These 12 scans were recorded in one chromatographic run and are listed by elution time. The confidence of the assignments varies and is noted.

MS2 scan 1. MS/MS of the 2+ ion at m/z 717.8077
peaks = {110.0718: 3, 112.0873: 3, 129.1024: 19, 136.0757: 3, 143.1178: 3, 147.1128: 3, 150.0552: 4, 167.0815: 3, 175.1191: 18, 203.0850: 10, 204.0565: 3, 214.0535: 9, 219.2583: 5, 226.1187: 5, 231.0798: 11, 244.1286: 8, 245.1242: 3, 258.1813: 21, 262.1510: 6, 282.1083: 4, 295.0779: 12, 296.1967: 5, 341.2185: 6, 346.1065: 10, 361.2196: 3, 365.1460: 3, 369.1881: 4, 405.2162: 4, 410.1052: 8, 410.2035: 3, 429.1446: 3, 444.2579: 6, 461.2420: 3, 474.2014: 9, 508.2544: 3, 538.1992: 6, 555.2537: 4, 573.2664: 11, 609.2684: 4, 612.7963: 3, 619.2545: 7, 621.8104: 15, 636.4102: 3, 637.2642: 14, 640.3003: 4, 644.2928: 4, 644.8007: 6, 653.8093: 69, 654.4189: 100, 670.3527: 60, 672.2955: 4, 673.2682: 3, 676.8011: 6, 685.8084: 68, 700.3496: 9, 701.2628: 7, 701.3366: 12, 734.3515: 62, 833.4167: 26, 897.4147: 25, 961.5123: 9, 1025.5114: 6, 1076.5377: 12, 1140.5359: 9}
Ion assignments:
112.0873	Imm-R-NH3
136.0757	Imm-Y
175.1191	y1
245.1242	y2-NH3
262.1510	y2
295.0779	b2
361.2196	y3
410.1052	b3
444.2579	y4-CH4SO
508.2544	y4
538.1992	b4
670.3527	y6-CH4SO
673.2682	a5
685.8084	precursor-CH4SO++
701.2628	b5
734.3515	y6
833.4167	y7-CH4SO
897.4147	y7
961.5123	y8-CH4SO
1025.5114	y8
1076.5377	y9-CH4SO
1140.5359	y9
Best match: M(diox)MDKYPEM(ox)VSR 55% / MM(diox)DKYPEM(ox)VSR 35%

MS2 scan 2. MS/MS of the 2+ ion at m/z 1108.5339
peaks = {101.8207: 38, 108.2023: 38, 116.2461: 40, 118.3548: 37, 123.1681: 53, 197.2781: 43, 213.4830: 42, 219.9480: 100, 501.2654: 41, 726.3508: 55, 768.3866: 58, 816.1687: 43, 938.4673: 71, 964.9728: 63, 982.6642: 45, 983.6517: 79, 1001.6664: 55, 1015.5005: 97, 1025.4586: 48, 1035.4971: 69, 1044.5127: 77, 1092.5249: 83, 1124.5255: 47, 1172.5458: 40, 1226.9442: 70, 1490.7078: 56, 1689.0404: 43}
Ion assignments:
501.2654	y5
726.3508	b8
768.3866	y8
938.4673	y10
964.9728	y21++
1015.5005	y22++
1025.4586	b11
1035.4971	y11
1092.5249	y12
1124.5255	b12
1490.7078	y16
Best match: GETGPAGRP(ox)GEVGPP(ox)GPP(ox)GPAGEK 35%

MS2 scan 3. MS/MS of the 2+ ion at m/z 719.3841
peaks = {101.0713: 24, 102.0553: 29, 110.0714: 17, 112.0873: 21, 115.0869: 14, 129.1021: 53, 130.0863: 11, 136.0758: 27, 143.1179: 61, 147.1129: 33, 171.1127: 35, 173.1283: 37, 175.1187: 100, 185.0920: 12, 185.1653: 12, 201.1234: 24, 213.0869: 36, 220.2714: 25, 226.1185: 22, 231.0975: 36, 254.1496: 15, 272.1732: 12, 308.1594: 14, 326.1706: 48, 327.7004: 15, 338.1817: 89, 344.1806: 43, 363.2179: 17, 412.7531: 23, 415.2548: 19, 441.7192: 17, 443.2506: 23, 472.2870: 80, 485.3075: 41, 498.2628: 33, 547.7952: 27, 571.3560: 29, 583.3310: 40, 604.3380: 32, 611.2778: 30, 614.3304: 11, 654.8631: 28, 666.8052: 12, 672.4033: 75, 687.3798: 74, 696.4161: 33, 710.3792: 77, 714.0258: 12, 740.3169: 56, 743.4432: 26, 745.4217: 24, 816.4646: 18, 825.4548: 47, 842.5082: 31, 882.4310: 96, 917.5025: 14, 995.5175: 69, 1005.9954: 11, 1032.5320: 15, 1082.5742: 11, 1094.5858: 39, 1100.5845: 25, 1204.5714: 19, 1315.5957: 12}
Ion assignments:
102.0553	a1
112.0873	Imm-R-NH3
136.0758	Imm-Y
175.1187	y1
213.0869	b2-H2O
231.0975	b2
326.1706	b3-H2O
338.1817	y2
344.1806	b3
415.2548	a4
441.7192	y7++
443.2506	b4
498.2628	y8++
547.7952	y9++
604.3380	y10++
611.2778	y5
654.8631	y11++
710.3792	precursor-H2O++
740.3169	y6
882.4310	y7
995.5175	y8
1082.5742	b10-H2O
1094.5858	y9
1100.5845	b10
Best match: ETIVLK(me)EGSEYR 90%

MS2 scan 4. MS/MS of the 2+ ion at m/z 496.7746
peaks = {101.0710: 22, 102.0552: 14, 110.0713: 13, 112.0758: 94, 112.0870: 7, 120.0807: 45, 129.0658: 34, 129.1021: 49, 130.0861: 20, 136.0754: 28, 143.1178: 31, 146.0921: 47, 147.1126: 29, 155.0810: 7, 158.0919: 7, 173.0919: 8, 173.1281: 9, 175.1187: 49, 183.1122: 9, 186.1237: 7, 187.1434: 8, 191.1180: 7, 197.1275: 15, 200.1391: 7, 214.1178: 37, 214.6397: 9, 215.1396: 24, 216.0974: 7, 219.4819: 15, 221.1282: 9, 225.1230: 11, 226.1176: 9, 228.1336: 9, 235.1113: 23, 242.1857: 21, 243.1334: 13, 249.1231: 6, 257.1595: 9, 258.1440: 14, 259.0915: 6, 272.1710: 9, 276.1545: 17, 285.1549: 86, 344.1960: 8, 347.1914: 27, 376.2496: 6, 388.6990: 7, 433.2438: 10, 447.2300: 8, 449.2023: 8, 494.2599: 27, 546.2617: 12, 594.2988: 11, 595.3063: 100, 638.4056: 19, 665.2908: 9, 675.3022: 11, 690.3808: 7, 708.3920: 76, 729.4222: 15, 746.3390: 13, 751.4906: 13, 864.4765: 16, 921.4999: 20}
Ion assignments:
101.0710	a2
102.0552	Imm-E
120.0807	Imm-F
129.0658	b2
129.1021	y1-H2O
130.0861	y1-NH3
147.1126	y1
186.1237	internal GK(fo)-CO
187.1434	internal IT-CO
197.1275	internal IT-H2O
214.1178	internal GK(fo)
215.1396	internal IT
221.1282	internal TF-CO
249.1231	internal TF
257.1595	a3
258.1440	y2-H2O
276.1545	y2
285.1549	b3
347.1914	y3
433.2438	internal ITFA
449.2023	internal TFAE
494.2599	y4
595.3063	y5
690.3808	y6-H2O
708.3920	y6
864.4765	y7
921.4999	y8
Best match: AGK(fo)ITFAEK 90%

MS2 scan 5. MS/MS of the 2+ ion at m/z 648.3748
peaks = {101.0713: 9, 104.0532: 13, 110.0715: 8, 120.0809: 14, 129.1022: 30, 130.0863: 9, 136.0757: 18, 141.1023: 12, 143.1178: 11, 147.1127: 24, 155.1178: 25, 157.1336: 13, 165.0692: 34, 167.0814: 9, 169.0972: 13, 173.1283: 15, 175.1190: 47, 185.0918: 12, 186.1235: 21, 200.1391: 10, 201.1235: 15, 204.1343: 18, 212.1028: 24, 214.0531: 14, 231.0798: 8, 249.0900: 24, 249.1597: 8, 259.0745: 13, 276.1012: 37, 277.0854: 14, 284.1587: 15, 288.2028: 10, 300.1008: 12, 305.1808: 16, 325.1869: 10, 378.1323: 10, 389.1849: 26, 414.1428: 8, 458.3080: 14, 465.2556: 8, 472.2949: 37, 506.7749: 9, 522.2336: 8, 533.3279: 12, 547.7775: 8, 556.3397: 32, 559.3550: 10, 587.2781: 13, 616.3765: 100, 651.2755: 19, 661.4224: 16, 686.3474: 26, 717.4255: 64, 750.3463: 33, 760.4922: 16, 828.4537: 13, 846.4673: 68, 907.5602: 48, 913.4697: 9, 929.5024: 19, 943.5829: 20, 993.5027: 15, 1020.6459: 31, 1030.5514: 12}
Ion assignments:
101.0713	Imm-Q
104.0532	Imm-M
120.0809	Imm-F
129.1022	y1-H2O
130.0863	y1-NH3
147.1127	y1
186.1235	y2-H2O
204.1343	y2
212.1028	b2-CH4SO
259.0745	b2-NH3
276.1012	b2
305.1808	y3
325.1869	b3-CH4SO
389.1849	b3
616.3765	precursor-CH4SO++
661.4224	y6
760.4922	y7
907.5602	y8
1020.6459	y9
Best match: M(ox)QIFVK(me)TLTGK 45%

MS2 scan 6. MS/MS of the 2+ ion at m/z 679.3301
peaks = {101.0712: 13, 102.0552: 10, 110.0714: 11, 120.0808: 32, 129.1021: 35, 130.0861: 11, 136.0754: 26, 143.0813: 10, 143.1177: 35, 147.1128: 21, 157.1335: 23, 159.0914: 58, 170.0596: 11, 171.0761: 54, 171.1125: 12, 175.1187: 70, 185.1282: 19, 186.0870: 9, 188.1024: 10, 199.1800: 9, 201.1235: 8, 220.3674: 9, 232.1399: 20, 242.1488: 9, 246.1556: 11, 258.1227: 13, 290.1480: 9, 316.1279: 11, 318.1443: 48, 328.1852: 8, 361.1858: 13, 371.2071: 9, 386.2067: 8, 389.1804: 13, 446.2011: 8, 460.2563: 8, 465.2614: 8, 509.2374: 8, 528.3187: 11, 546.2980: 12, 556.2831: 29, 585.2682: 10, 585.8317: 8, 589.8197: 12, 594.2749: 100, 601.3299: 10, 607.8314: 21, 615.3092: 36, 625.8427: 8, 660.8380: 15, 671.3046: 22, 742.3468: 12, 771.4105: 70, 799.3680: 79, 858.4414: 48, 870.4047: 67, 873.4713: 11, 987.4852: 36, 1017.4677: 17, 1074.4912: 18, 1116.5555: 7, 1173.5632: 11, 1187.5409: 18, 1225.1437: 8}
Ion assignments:
120.0808	Imm-F
143.1177	a2
171.1125	b2
175.1187	y1
318.1443	internal P(ox)GF
389.1804	internal P(ox)GFA
446.2011	internal P(ox)GFAG
509.2374	y11++
556.2831	y6
585.2682	y13-H2O++
594.2749	y13++
671.3046	y7
742.3468	y8
799.3680	y9
870.4047	y10
1017.4677	y11
1074.4912	y12
1187.5409	y13
Best match: GIP(ox)GFAGADGGP(ox)GPR 70%

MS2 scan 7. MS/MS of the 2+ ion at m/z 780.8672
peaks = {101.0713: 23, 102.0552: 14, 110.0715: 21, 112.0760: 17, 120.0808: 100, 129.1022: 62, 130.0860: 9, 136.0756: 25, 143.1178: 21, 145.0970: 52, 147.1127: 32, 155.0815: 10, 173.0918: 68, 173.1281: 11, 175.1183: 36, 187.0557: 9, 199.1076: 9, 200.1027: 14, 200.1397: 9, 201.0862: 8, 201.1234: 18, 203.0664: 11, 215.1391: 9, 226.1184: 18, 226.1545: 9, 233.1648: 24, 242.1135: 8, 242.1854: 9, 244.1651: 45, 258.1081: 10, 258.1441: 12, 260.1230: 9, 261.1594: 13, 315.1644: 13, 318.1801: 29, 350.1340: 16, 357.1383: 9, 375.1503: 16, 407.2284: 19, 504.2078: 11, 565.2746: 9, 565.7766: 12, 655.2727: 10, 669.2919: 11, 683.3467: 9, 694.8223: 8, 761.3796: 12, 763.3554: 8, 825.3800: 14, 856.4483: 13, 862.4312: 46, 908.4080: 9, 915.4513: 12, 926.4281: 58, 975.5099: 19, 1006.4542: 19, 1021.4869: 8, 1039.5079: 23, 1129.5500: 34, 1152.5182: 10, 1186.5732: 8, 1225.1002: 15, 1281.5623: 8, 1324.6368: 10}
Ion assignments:
120.0808	Imm-F
129.1022	y1-H2O
130.0860	y1-NH3
136.0756	Imm-Y
145.0970	a2
147.1127	y1
155.0815	b2-H2O
173.0918	b2
203.0664	internal SD
215.1391	internal IT
226.1545	y2-H2O
233.1648	internal FI-CO
242.1135	b3-H2O
244.1651	y2
258.1441	internal TK(fo)
260.1230	b3
261.1594	internal FI
350.1340	internal SDF
357.1383	b4-H2O
375.1503	b4
407.2284	y3
504.2078	b5-H2O
669.2919	y5
694.8223	y11++
761.3796	y6-CH4SO
825.3800	y6
862.4312	y7-CH4SO
908.4080	y7-H2O
926.4281	y7
975.5099	y8-CH4SO
1039.5079	y8
1186.5732	y9
1324.6368	y11-CH4SO
Best match: TASDFITK(fo)M(ox)DYPK 90%

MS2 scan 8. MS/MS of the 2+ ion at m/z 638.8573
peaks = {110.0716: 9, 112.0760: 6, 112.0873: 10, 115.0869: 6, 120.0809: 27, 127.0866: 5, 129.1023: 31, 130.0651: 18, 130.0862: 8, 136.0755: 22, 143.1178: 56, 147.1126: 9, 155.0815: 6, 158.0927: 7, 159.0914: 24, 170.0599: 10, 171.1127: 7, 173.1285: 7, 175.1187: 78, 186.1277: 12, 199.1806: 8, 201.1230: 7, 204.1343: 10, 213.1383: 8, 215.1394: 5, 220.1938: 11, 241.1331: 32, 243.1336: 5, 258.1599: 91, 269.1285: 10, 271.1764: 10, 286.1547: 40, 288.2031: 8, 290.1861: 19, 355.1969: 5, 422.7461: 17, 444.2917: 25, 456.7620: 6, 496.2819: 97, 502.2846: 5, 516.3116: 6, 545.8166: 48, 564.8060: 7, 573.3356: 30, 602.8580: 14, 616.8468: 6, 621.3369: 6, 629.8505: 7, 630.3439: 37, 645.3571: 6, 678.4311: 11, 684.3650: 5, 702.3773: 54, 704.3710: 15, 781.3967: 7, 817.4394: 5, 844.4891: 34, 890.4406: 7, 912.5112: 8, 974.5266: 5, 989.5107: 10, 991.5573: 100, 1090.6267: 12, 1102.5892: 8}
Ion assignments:
112.0873	Imm-R-NH3
120.0809	Imm-F
158.0927	y1-NH3
159.0914	Imm-W
175.1187	y1
258.1599	a2
271.1764	y2-NH3
286.1547	b2
288.2031	y2
290.1861	internal FK(me)
422.7461	y7++
444.2917	y4
496.2819	y8++
545.8166	y9++
573.3356	y5
629.8505	precursor-H2O++
630.3439	precursor-NH3++
684.3650	y6-H2O
702.3773	y6
704.3710	b5
844.4891	y7
890.4406	b7
974.5266	y8-NH3
989.5107	b8
991.5573	y8
1090.6267	y9
1102.5892	b9
Best match: WVFK(me)EEGVLR 90%

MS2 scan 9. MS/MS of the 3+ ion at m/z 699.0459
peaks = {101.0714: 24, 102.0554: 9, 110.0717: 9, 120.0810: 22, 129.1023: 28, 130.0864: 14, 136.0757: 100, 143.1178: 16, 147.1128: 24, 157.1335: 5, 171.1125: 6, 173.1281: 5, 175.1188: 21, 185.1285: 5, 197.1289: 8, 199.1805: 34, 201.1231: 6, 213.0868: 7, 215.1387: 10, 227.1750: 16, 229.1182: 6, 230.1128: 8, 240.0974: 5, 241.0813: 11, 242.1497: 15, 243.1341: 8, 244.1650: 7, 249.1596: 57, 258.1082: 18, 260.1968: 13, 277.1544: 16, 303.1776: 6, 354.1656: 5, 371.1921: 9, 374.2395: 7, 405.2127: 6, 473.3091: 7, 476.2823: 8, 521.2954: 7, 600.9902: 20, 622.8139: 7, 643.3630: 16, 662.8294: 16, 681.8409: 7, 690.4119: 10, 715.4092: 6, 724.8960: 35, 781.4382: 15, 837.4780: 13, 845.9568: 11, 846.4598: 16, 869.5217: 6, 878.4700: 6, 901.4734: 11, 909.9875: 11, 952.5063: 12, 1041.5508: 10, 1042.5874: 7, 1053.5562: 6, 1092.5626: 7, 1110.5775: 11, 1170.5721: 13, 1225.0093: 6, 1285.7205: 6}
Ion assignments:
101.0714	Imm-Q
102.0554	Imm-E
129.1023	y1-H2O
130.0864	y1-NH3
136.0757	Imm-Y
147.1128	y1
249.1596	a2
260.1968	y2
277.1544	b2
371.1921	internal LQE
374.2395	y3
405.2127	b3
473.3091	y4
643.3630	y11++
724.8960	y12++
781.4382	y13++
845.9568	y14++
846.4598	y14++ isotope
901.4734	y15-NH3++
909.9875	y15++
1285.7205	y11
Best match: YLQEIYNSNNQK(me)IVNLK 80%

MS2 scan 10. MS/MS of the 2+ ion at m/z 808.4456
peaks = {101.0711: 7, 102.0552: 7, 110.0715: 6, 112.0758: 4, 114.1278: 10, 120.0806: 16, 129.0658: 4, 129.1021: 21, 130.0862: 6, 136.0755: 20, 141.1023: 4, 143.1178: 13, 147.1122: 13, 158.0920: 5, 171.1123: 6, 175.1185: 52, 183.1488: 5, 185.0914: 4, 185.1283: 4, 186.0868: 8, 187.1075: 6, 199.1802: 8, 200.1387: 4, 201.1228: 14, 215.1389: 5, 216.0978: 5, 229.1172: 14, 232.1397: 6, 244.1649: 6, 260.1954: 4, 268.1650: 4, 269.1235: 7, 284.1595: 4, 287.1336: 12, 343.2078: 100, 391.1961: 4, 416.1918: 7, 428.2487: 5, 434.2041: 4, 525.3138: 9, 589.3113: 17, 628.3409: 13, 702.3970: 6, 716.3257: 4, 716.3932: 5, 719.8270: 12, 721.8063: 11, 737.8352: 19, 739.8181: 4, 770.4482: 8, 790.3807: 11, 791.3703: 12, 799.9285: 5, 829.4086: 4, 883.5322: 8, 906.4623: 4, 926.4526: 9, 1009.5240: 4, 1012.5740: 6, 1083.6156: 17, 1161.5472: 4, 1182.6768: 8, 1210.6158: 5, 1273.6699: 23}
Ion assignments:
102.0552	Imm-E
120.0806	Imm-F
143.1178	internal VA-CO
158.0920	a2
171.1123	internal VA
175.1185	y1
186.0868	b2
200.1387	internal K(me)G
201.1228	internal LD-CO
216.0978	internal NT
229.1172	internal LD
269.1235	b3-H2O
287.1336	b3
343.2078	y3
416.1918	b4-H2O
428.2487	internal K(me)GLD
434.2041	b4
628.3409	y6
716.3257	b7-NH3
770.4482	y7
799.9285	precursor-NH3++
829.4086	b8-NH3
883.5322	y8
1012.5740	y9
1083.6156	y10
1182.6768	y11
1273.6699	b12
Best match: ANTFVAELK(me)GLDPAR 90%

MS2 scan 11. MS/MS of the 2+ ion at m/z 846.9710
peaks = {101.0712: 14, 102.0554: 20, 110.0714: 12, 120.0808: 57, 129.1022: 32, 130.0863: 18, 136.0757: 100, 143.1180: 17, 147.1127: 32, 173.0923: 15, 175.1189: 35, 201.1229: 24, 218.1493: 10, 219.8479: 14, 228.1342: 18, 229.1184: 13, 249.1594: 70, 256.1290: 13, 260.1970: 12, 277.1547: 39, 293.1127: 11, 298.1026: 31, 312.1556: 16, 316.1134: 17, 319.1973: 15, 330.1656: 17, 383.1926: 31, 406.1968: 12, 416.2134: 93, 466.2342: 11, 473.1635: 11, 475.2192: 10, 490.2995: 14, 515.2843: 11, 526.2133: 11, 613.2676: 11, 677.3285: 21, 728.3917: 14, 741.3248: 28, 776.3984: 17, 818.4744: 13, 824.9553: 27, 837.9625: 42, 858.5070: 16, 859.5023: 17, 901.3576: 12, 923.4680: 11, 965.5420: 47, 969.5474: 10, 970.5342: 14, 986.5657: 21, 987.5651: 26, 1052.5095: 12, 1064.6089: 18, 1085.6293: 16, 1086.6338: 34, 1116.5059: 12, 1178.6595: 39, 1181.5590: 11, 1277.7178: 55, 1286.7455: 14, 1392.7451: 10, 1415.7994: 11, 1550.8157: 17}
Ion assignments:
120.0808	Imm-F
175.1189	y1
416.2134	b4
490.2995	y4
515.2843	b5
728.3917	b7
818.4744	y7
837.9625	precursor-H2O++
965.5420	y8
1064.6089	y9
1178.6595	y10
1277.7178	y11
1392.7451	y12
1550.8157	y14
Best match: K(me)GTDVNVFNTILTTR 90%

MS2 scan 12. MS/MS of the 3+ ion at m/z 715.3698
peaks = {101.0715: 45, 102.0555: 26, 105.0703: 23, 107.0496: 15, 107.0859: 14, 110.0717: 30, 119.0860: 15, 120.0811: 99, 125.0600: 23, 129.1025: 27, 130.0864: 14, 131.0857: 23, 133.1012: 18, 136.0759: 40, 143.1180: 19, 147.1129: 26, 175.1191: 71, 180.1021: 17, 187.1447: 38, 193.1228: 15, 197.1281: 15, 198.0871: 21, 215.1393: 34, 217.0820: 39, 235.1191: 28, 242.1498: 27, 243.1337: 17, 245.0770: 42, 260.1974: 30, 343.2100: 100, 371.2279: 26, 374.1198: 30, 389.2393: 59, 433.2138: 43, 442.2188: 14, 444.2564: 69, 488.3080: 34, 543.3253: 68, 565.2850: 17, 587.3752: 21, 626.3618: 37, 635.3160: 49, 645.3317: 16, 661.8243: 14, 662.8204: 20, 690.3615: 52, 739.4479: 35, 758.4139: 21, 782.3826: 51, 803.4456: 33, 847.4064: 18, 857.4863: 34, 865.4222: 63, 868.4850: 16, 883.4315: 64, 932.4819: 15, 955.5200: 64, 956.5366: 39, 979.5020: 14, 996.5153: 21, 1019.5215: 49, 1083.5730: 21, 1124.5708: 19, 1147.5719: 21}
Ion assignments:
101.0715	Imm-Q
102.0555	Imm-E
110.0717	Imm-H
120.0811	Imm-F
175.1191	y1
187.1447	internal TL-CO
197.1281	internal TL-H2O
215.1393	internal TL
217.0820	internal SE
235.1191	b2
242.1498	internal LQ
243.1337	internal EL
343.2100	y3
433.2138	b8-H2O++
442.2188	b8++
444.2564	y4
543.3253	y5
565.2850	y10-H2O++
626.3618	y6-CH4SO
635.3160	b6
661.8243	b12-H2O++
690.3615	y6
739.4479	y7-CH4SO
782.3826	b7
803.4456	y7
865.4222	b8-H2O
868.4850	y8-CH4SO
883.4315	b8
932.4819	y8
955.5200	y9-CH4SO
996.5153	b9
1019.5215	y9
1083.5730	y10-CH4SO
1124.5708	b10
1147.5719	y10
Best match: HPETGLFTLQSELM(ox)VTPAR isolated at M+1 99%

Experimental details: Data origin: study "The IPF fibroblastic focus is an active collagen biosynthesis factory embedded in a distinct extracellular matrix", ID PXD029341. Taxon: Homo sapiens. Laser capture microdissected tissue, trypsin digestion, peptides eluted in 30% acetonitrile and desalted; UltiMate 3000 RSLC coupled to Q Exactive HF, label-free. Sample conditions: material: lung tissue, laser capture microdissected; clinical group: non-fibrotic control. The proteins were cleaved with trypsin. The fragmentation method was HCD, and the measurements were made on Q Exactive HF.